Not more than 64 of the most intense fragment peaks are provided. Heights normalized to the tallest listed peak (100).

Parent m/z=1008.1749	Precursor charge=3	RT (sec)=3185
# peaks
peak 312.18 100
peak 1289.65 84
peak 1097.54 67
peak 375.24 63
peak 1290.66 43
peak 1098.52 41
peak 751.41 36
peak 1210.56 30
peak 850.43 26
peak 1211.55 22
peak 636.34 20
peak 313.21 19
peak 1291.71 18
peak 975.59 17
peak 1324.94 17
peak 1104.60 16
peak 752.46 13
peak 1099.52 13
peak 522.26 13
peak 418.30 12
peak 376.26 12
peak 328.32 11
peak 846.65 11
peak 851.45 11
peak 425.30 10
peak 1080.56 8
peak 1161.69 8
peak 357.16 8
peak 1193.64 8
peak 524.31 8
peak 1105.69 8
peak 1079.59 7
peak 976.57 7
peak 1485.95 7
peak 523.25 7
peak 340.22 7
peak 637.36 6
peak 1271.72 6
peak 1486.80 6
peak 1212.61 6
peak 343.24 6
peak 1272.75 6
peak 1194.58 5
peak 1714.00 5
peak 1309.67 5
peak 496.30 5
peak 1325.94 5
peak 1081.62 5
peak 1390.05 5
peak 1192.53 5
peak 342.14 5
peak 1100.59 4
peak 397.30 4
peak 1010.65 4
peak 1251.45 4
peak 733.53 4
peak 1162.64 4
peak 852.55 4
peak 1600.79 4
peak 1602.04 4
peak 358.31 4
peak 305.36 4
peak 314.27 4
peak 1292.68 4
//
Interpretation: (+304.21)-ISNGGLEEGQPVDLVLSC(+57.02)VDNFEAR
Estimated probability: 0.50
Lower-ranked matches: (+304.21)-LSNGGLEEGQPVDLVLSC(+57.02)VDNFEAR - 0.50
Observed mass: 3021.503 Da
Ions assigned for the leading candidate: 357.16 y3-H2O, 375.24 y3, 376.26 y3 iso1, 418.30 b1, 522.26 y4, 636.34 y5, 637.36 y5 iso1, 733.53 b5, 751.41 y6, 752.46 y6 iso1, 846.65 b6, 850.43 y7, 851.45 y7 iso1, 975.59 b7, 976.57 b7 iso1, 1097.54 y9, 1098.52 y9 iso1, 1104.60 b8, 1105.69 b8 iso1, 1161.69 b9, 1162.64 b9 iso1, 1192.53 y10-H2O, 1210.56 y10, 1211.55 y10 iso1, 1271.72 b10-H2O, 1289.65 b10, 1290.66 b10 iso1, 1309.67 y11, 1324.94 b22^2, 1485.95 b12, 1486.80 b12 iso1, 1600.79 b13, 1714.00 b14

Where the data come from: Species of origin: Rattus rattus. Experimental condition: material: INS-1E insulinoma cells; strain: INS-1E. Protein digestion was performed with trypsin. Spectra from LTQ Orbitrap Velos, fragmentation method CID. Fragment masses are of low resolution, good to about 0.5 m/z.